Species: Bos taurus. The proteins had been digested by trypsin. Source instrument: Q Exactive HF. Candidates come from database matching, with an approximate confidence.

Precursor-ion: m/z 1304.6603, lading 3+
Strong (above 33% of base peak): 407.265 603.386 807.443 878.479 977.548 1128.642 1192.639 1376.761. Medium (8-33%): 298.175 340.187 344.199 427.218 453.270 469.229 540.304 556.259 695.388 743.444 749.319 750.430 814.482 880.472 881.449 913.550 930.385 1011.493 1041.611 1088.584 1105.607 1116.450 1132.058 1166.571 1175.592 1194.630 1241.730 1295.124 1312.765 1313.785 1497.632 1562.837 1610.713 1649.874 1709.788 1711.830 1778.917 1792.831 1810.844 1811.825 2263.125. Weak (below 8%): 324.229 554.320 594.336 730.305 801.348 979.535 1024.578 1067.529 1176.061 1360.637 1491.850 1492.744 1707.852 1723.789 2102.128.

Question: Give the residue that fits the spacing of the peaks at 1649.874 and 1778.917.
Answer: Difference 129.043, in line with glutamate (E) (residue mass 129.043).

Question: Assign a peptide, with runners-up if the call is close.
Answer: SPLEEC[Propionamide]AEGEPFHIVTPLLESWALSQVAGM[Oxidation]PVFLK, probability 0.99

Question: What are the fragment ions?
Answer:
mz,ion
298.175,b3
324.229,PLL internal
340.187,PLE internal
344.199,PVF internal
407.265,y3
427.218,b4
453.270,PLLE internal
469.229,PLEE internal
540.304,PLLES internal
556.259,b5
594.336,PFHIV internal
603.386,y5
695.388,PFHIVT internal
730.305,b6
743.444,y7-CH4SO
749.319,b13(2+)
801.348,b7
807.443,y7
814.482,y8-CH4SO
878.479,y8
881.449,y16-NH3(2+)
913.550,y9-CH4SO
930.385,b8
977.548,y9
1041.611,y10-CH4SO
1067.529,b19(2+)
1088.584,y10-NH3
1105.607,y10
1116.450,b10
1128.642,y11-CH4SO
1132.058,b20(2+)
1166.571,b21-H2O(2+)
1192.639,y11
1241.730,y12-CH4SO
1295.124,b23-H2O(2+)
1312.765,y13-CH4SO
1376.761,y13
1497.632,b13
1562.837,y14
1610.713,b14
1649.874,y15
1709.788,b15
1778.917,y16
1792.831,b16-H2O
1810.844,b16
2102.128,y19

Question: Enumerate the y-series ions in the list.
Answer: y3, y5, y7, y8, y9, y10, y11, y13, y14, y15, y16 and y19.

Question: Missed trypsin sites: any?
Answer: It has none.

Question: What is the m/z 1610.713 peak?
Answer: The peak at m/z 1610.713 belongs to b14, i.e. the first 14 residues (SPLEECAEGEPFHI), charge 1+.

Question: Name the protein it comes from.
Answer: L-serine deaminase (SDSL, A5PKH5), residues 3 to 37.